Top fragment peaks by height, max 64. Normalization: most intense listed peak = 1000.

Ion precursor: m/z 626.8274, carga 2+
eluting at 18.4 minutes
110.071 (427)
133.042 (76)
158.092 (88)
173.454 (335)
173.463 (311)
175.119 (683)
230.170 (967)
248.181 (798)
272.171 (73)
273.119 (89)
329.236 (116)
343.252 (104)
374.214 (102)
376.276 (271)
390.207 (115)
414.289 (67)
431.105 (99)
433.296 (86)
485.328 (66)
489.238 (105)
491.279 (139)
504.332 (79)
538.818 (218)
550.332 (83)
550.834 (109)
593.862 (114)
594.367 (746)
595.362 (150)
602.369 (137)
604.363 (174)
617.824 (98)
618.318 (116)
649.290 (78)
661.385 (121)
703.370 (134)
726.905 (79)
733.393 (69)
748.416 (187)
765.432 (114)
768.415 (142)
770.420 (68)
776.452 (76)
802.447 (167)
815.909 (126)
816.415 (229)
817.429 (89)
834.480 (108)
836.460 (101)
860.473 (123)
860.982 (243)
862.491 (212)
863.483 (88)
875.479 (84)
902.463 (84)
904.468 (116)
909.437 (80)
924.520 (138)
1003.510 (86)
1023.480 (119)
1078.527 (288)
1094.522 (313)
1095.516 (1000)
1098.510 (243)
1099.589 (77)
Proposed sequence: (tmt)-GGFLGSSQDR
Confidence: 0.99
Competing matches: none in contention
Calculated mass: 1251.6411 Da
Error: -0.6 ppm
Share of listed intensity explained: 26%
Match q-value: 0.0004
Taxon: Homo sapiens
Measured neutral mass: 1251.640 Da
Order not fixed by the main ion series: G1-G2, S7-D9
Identified fragments:
mz,ion
175.119,y1
649.290,y6
909.437,y8
491.279,b3
604.363,b4
661.385,b5
748.416,b6
1078.527,b9
158.092,y1-NH3
273.119,y2-NH3
817.429,b7-H2O
617.824,precursor-H2O++
618.318,precursor-NH3++
230.170,cleaved tag

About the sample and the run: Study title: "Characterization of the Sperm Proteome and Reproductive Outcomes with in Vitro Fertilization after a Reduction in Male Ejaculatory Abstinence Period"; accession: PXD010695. The sample was sourced from Homo sapiens. Recorded for this sample: material: sperm from semen; clinical group: normal. Protease for the digest: trypsin. Fragmentation: HCD; instrument: Orbitrap Fusion.